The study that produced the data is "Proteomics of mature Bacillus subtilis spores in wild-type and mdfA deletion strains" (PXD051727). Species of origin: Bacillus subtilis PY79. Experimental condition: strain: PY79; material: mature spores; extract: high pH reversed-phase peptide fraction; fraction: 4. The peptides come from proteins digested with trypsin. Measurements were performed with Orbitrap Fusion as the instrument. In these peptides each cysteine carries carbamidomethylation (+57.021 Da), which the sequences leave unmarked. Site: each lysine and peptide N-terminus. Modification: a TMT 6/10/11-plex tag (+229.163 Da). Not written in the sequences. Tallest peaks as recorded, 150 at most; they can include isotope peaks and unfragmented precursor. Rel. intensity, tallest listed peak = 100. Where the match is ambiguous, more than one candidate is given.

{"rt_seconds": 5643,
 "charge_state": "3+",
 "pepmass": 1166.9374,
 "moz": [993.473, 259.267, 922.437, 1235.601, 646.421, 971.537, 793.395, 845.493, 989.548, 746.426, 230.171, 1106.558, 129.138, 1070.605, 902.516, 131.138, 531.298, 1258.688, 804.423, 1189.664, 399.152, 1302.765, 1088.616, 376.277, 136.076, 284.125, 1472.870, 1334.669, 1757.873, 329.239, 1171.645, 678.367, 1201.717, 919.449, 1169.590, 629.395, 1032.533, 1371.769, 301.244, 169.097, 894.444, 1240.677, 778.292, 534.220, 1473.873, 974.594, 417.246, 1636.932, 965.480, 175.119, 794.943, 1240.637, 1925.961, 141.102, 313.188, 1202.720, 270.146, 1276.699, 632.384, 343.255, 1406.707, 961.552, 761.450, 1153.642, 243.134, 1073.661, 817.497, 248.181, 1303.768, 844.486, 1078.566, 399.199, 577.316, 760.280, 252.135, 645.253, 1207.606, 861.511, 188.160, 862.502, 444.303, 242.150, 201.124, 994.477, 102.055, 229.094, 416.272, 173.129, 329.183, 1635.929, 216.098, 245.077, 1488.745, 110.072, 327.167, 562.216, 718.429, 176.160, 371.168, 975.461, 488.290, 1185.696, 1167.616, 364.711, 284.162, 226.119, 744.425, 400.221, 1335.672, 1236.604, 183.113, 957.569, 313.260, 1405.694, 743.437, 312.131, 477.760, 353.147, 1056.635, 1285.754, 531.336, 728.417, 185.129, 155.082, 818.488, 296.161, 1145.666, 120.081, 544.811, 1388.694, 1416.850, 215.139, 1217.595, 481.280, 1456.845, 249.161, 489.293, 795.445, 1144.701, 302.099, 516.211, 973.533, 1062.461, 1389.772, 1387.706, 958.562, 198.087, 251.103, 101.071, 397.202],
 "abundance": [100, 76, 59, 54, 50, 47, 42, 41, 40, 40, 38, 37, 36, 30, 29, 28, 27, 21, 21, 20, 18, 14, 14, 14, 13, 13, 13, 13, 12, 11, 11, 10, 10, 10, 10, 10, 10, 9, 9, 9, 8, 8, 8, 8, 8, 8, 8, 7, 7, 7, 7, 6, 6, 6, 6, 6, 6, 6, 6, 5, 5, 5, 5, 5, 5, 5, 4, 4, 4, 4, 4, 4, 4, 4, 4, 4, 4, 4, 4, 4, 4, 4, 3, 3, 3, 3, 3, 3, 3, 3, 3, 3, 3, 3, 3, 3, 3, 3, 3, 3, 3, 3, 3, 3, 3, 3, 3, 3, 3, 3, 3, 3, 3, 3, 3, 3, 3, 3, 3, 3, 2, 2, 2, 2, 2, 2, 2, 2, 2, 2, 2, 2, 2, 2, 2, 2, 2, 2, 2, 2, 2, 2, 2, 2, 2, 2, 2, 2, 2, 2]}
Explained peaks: 376.277 (y1 +K), 646.421 (y3 +NR), 861.511 (y5 +TN), 974.594 (y6 +I), 1073.661 (y7 +V), 1144.701 (y8 +A), 1201.717 (y9 +G), 1302.765 (y10 +T), 1472.870 (y12 +GL), 1635.929 (y13 +Y), 329.239 (b1 +V), 416.272 (b2 +S), 531.298 (b3 +D), 678.367 (b4 +F), 793.395 (b5 +D), 922.437 (b6 +E), 993.473 (b7 +A), 1106.558 (b8 +L), 1235.601 (b9 +E), 1334.669 (b10 +V), 1405.694 (b11 +A), 629.395 (y3-NH3), 743.437 (y4-NH3), 844.486 (y5-NH3), 957.569 (y6-NH3), 1056.635 (y7-NH3), 1285.754 (y10-NH3), 975.461 (b7-H2O), 1217.595 (b9-H2O), 1387.706 (b11-H2O), 301.244 (a1), 894.444 (a6), 965.480 (a7), 1078.566 (a8), 1207.606 (a9), 185.129 (int. AL), 198.087 (int. NT-H2O), 215.139 (int. LT), 216.098 (int. NT), 229.094 (int. NN), 243.134 (int. LE), 245.077 (int. DE), 329.183 (int. ITN), 399.199 (int. VANN), 102.055 (immonium E), 120.081 (immonium F), 136.076 (immonium Y), 230.171 (cleaved tag), 129.138 (reporter ion), 131.138 (reporter ion), 994.477 (b7 M+1), 1202.720 (y9 M+1), 1236.604 (b9 M+1), 1303.768 (y10 M+1), 1335.672 (b10 M+1), 1473.873 (y12 M+1)
Candidate: VSDFDEALEVANNTEYGLTGAVITNNRK
Assignment confidence: 99%
Runners-up: none
Formula: C146[13C]8H246N38[15N]2O52 | Precursor mass error: -4.0 ppm | Protein match: 1-pyrroline-5-carboxylate dehydrogenase 2 (putC, P94391) | Neutral mass: 3497.790 Da